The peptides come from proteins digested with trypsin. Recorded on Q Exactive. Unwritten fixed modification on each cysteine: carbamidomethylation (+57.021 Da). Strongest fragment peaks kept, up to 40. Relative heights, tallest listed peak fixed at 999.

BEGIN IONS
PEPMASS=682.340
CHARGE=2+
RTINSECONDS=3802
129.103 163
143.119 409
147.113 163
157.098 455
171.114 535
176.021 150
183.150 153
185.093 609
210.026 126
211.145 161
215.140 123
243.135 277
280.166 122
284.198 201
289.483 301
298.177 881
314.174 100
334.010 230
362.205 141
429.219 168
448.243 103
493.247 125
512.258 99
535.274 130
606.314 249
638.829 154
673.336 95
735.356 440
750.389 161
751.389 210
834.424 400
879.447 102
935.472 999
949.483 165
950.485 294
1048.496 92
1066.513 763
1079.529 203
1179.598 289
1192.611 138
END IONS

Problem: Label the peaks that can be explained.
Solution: 147.113 (y1 +K) | 448.243 (y4 +TAE) | 535.274 (y5 +S) | 606.314 (y6 +A) | 735.356 (y7 +E) | 834.424 (y8 +V) | 935.472 (y9 +T) | 1066.513 (y10 +M) | 1179.598 (y11 +L) | 638.829 (y12++ +P) | 185.093 (b2 +SP) | 298.177 (b3 +L) | 429.219 (b4 +M) | 129.103 (y1-H2O) | 1048.496 (y10-H2O) | 280.166 (b3-H2O) | 512.258 (b5-H2O) | 157.098 (a2) | 673.336 (parent-H2O++) | 183.150 (internal PL-CO) | 211.145 (internal PL)

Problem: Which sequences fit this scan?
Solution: SPLMTVEASTAEK [99%]
Looks chimeric with: AVLEAQGSIMTNK, 2+, precursor 681.36. Ions: 171.114 (b2) | 284.198 (b3) | 362.205 (y3) | 493.247 (y4) | 750.389 (y7) | 949.483 (y9)